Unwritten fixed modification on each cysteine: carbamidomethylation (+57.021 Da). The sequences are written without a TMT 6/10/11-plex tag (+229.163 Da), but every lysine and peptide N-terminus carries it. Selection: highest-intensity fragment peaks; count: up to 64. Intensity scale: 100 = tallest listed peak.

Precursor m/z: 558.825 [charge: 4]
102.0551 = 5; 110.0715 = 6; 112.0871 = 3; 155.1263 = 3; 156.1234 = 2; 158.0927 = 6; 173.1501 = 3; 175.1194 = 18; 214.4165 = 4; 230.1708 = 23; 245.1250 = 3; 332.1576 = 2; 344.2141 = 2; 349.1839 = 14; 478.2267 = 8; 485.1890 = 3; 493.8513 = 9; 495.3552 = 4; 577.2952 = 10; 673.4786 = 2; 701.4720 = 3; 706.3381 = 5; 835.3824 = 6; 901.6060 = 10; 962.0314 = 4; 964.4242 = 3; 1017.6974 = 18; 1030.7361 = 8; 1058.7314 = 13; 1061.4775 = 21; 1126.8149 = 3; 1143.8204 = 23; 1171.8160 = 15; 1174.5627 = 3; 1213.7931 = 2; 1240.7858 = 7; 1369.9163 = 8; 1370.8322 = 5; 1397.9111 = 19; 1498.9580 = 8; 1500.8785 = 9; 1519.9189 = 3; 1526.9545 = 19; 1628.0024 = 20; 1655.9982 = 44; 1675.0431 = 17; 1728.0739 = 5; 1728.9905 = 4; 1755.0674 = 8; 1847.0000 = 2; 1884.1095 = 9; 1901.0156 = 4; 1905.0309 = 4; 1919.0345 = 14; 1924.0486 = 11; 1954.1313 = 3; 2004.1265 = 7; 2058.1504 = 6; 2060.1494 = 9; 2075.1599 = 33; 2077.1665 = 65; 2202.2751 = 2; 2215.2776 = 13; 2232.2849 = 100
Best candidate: NKKLPEEEVESSR, probability 0.99
Share of listed intensity explained: 60% | Backbone bonds with an ion: 11 of 12 | From protein: Pericentriolar material 1 protein (PCM1, Q15154) | Organism: Homo sapiens | Precursor neutral mass: 2231.271 Da | Order not shown by the fragments: none
Interpreted peaks:
2232.2849,precursor+
1655.9982,b8+
1143.8204,a4+
230.1708,whole tag
1061.4775,y9+
1628.0024,a8+
1397.9111,b6+
1526.9545,b7+
175.1194,y1+
1171.8160,b4+
349.1839,y3+
1058.7314,b3+
577.2952,y5+
1884.1095,b10+
1369.9163,a6+
1498.9580,a7+
1755.0674,b9+
1030.7361,a3+
478.2267,y4+
158.0927,y1-NH3+
835.3824,y7+
706.3381,y6+
102.0551,immonium E
1954.1313,b11-NH3+
245.1250,y2-NH3+
964.4242,y8+
112.0871,immonium R-NH3
701.4720,b2+
1174.5627,y10+
485.1890,internal PEEE
332.1576,y3-NH3+
673.4786,a2+
344.2141,b1+

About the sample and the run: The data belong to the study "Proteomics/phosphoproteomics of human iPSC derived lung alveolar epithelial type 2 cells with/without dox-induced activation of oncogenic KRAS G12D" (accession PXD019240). The specimen is from Homo sapiens. Recorded for this sample: strain: iPSC line with NKX2-1 GFP and SFTPC tdTomato reporters; material: iPSC-derived alveolar epithelial type 2 cells; genotype: doxycycline-inducible KRAS G12D in AAVS1; extract: whole proteome; tmt mix: doxycycline vs vehicle. For digestion, trypsin was used. Acquired on Q Exactive HF-X. Peaks come from MaxQuant's processed lists, in which most multiply charged fragments are given as 1+.